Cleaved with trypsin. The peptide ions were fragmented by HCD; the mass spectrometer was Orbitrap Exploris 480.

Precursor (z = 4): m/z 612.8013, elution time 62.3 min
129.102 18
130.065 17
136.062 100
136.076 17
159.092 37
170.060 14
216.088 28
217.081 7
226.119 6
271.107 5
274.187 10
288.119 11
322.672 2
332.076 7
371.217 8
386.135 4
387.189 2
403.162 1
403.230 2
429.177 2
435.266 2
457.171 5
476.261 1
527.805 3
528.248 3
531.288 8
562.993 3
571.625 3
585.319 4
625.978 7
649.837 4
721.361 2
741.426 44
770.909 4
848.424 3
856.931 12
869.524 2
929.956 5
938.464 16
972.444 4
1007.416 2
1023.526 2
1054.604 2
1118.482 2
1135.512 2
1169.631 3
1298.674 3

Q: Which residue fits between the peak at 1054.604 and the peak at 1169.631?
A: Observed 115.027, residue mass 115.027, matched to aspartate (D).

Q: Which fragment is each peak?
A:
m/z 274.187: y2
m/z 403.230: y3
m/z 531.288: y4
m/z 741.426: y6
m/z 371.217: y6 2+
m/z 869.524: y7
m/z 435.266: y7 2+
m/z 1054.604: y9
m/z 527.805: y9 2+
m/z 1169.631: y10
m/z 585.319: y10 2+
m/z 1298.674: y11
m/z 649.837: y11 2+
m/z 476.261: y12 3+
m/z 770.909: y13 2+
m/z 856.931: y15 2+
m/z 571.625: y15 3+
m/z 938.464: y16 2+
m/z 625.978: y16 3+
m/z 1023.526: y18 2+
m/z 403.162: b3
m/z 848.424: y15-NH3 2+
m/z 929.956: y16-NH3 2+
m/z 217.081: int(TD)
m/z 288.119: int(TDA)
m/z 387.189: int(TDAV)
m/z 136.076: immonium Y
m/z 159.092: immonium W

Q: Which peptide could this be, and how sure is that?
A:
- WTDAVYGDNKEDANKPIQEVR - 99%

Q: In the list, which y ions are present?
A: y2, y3, y4, y6, y7, y9, y10, y11, y12, y13, y15, y16 and y18.

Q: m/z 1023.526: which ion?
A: The peak at m/z 1023.526 is assigned to y18 2+, which represents the last 18 residues (AVYGDNKEDANKPIQEVR), charge 2+.

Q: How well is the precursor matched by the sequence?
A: Calculated m/z 612.8002 implies an error of +1.8 ppm.

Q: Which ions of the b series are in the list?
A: b3.